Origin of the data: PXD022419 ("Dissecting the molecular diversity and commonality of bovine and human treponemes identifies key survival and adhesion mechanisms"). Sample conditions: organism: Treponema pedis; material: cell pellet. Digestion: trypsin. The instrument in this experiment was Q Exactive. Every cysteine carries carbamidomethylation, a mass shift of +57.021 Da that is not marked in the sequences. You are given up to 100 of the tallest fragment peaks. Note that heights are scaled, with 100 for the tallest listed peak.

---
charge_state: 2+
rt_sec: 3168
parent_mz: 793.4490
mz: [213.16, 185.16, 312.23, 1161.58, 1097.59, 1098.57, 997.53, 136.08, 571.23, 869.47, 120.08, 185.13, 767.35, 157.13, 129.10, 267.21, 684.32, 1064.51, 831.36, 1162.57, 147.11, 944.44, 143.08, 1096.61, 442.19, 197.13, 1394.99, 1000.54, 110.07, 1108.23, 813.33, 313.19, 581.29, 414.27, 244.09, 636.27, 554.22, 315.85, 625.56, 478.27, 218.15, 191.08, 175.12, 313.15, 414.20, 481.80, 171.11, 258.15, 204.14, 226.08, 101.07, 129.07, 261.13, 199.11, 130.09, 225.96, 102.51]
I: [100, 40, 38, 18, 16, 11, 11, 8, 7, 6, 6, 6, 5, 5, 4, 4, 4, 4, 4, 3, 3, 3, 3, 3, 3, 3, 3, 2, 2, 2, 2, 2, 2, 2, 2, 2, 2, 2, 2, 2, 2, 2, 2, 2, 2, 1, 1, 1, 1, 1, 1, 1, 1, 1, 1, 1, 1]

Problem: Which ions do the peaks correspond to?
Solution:
ion	m/z
y1-H2O	129.10
y1-NH3	130.09
y1	147.11
int. IA-CO	157.13
int. PT-CO	171.11
int. IA	185.13
a2	185.16
int. PT	199.11
b2	213.16
y2	218.15
int. NE-H2O	226.08
int. NE	244.09
int. LM(ox)	261.13
b3	312.23
int. PTN	313.15
y4-CH4SO	414.27
int. PTNE	442.19
y4	478.27
int. PTNEE	571.23
y10^2	581.29
int. PTNEEL	684.32
y9-CH4SO	1000.54
y10-CH4SO	1097.59
y10	1161.58

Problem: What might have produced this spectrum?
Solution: VLVIPTNEELM(ox)IAK, probability 0.99